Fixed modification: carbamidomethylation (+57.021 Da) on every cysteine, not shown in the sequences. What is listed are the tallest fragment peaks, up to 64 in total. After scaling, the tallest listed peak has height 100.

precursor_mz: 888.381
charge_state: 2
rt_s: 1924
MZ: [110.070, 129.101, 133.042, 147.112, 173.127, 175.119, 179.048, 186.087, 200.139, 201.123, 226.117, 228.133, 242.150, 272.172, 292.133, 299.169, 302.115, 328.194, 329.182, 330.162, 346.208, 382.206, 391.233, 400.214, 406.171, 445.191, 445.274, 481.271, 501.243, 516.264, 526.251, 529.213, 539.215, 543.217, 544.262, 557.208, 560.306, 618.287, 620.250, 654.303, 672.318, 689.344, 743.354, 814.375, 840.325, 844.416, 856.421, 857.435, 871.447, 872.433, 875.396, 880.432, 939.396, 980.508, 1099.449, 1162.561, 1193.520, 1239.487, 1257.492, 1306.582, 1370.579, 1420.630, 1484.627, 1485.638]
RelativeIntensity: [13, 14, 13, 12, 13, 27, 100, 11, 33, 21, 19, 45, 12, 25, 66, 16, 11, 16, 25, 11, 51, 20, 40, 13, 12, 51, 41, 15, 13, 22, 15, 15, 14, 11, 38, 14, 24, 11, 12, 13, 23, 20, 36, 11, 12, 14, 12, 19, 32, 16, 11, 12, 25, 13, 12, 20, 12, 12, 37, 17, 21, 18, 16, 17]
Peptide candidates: {"GQM[+15.9949]SHPGEVCSALNLC": "moderate, 80%", "GQMSHP[+15.9949]GEVCSALNLC": "very weak, 20%"}
Protein: Prosaposin (PSAP, P26779)
Measured neutral mass: 1774.747 Da
Fragment matches, taking the likeliest candidate: 179.048: y1, 292.133: y2, 1257.492: b12, 939.396: b9, 1370.579: b13, 1420.630: b14-CH4SO, 1485.638: b14 M+1, 1306.582: b13-CH4SO, 1484.627: b14, 299.169: ALN internal, 557.208: b5, 133.042: Imm-C(cam), 110.070: Imm-H, 620.250: b12-H2O++, 840.325: b8, 1239.487: b12-H2O, 406.171: y3, 1099.449: b10, 186.087: b2, 875.396: b9-CH4SO

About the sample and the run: Sampled organism(s): Bos taurus. Digestion of the proteins employed trypsin. Run on Q Exactive HF, fragmented with HCD.